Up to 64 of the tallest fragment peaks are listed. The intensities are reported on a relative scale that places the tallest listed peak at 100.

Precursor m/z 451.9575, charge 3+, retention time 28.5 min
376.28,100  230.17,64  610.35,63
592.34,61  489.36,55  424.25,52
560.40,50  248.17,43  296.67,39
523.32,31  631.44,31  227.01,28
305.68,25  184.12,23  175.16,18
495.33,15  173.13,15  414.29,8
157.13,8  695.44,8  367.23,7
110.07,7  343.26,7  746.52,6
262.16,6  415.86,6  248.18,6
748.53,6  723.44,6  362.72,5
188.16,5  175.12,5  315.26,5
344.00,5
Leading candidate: (tmt)-HGVSLAALK(tmt) [very high, 99%]
Formula: C56[13C]8H110N14[15N]2O15; Share of listed intensity explained: 79%; Bonds covered: 8 of 8; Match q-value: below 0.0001
Labelled peaks: y1 +K(tmt) at 376.28; y2 +L at 489.36; y3 +A at 560.40; y4 +A at 631.44; b1 +(tmt)-H at 367.23; b1(2+) at 184.12; b2 +G at 424.25; b3 +V at 523.32; b3(2+) at 262.16; b4 +S at 610.35; b4(2+) at 305.68; b5 +L at 723.44; b4-18 at 592.34; b4-18(2+) at 296.67; a3 at 495.33; a5 at 695.44; imm H at 110.07; intact tag at 230.17

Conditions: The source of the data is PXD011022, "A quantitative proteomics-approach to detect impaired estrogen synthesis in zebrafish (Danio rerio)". Sample species: Danio rerio. The sample: material: testis; time: 21 days exposure. The proteins were cleaved with trypsin. Measured on Q Exactive.